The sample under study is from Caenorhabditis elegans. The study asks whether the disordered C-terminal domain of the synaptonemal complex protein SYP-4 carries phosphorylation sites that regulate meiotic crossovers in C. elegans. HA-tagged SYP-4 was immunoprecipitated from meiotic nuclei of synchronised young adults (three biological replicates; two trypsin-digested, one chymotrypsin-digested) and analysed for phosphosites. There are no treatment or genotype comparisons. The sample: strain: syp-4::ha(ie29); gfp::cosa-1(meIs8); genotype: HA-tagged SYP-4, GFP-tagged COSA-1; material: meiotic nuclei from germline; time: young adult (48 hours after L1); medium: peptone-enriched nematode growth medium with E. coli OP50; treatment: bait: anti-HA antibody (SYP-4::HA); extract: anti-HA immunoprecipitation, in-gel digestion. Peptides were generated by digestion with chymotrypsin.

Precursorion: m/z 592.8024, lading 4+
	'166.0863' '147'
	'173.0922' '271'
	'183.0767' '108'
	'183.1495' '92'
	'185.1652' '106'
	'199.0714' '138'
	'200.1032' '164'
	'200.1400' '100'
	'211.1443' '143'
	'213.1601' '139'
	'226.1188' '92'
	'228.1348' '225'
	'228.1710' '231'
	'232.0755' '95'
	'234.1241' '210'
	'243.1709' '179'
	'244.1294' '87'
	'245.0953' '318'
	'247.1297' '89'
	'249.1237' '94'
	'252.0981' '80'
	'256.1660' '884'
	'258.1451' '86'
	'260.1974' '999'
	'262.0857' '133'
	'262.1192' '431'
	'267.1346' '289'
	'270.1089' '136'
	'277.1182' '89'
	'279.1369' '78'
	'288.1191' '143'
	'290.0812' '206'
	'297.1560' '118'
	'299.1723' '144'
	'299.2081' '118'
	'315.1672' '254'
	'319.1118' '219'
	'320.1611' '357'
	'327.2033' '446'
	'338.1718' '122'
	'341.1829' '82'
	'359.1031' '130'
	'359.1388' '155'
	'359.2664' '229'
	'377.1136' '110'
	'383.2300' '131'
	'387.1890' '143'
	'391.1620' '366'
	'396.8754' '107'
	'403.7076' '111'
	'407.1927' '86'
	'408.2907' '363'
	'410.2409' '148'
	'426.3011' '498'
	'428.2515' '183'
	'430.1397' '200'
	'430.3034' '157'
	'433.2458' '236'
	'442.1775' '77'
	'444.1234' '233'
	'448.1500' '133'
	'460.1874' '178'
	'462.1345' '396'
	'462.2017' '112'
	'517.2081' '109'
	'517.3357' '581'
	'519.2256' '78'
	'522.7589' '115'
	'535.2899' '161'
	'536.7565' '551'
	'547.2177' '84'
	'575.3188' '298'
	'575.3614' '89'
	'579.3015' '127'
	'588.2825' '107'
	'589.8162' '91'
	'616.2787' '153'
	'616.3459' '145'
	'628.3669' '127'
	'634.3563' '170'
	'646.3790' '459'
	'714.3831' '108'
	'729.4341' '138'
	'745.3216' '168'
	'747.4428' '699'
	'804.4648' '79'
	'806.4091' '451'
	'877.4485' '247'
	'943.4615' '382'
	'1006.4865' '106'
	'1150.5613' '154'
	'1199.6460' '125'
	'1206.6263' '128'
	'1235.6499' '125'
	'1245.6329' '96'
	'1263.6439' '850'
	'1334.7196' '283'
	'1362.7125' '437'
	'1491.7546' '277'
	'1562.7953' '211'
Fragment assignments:
| m/z | ion |
|---|---|
| 260.1974 | y2 +KL |
| 359.2664 | y3 +V |
| 430.3034 | y4 +A |
| 517.3357 | y5 +S |
| 646.3790 | y6 +E |
| 806.4091 | y7 +C(cam) |
| 403.7076 | y7^2 |
| 877.4485 | y8 +A |
| 1006.4865 | y9 +E |
| 407.1927 | b3 +KYD |
| 535.2899 | b4 +K |
| 634.3563 | b5 +V |
| 747.4428 | b6 +L |
| 1206.6263 | b10 |
| 1263.6439 | b11 +G |
| 1362.7125 | b12 +V |
| 1491.7546 | b13 +E |
| 1562.7953 | b14 +A |
| 243.1709 | y2-NH3 |
| 628.3669 | y6-H2O |
| 616.3459 | b5-H2O |
| 729.4341 | b6-H2O |
| 1199.6460 | b11-CH4SO |
| 1245.6329 | b11-H2O |
| 1235.6499 | a11 |
| 1334.7196 | a12 |
| 258.1451 | internal TGV |
| 270.1089 | internal ESA-H2O |
| 288.1191 | internal ESA |
| 299.2081 | internal AVK |
| 359.1031 | internal C(cam)ES-H2O |
| 359.1388 | internal PM(ox)N |
| 377.1136 | internal C(cam)ES |
| 387.1890 | internal TGVE |
| 448.1500 | internal AC(cam)ES |
| 460.1874 | internal PM(ox)NT |
| 517.2081 | internal PM(ox)NTG |
| 616.2787 | internal PM(ox)NTGV |
Proposed peptide: KYDKVLPM(ox)NTGVEAC(cam)ESAVKL [very strong, 98%]
Molecular formula: C102H170N26O34S2
Precursor mass error: -0.4 ppm
Matched intensity: 43%
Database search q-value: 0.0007
Order not shown by the fragments: K1-D3, P7-T10, K20-L21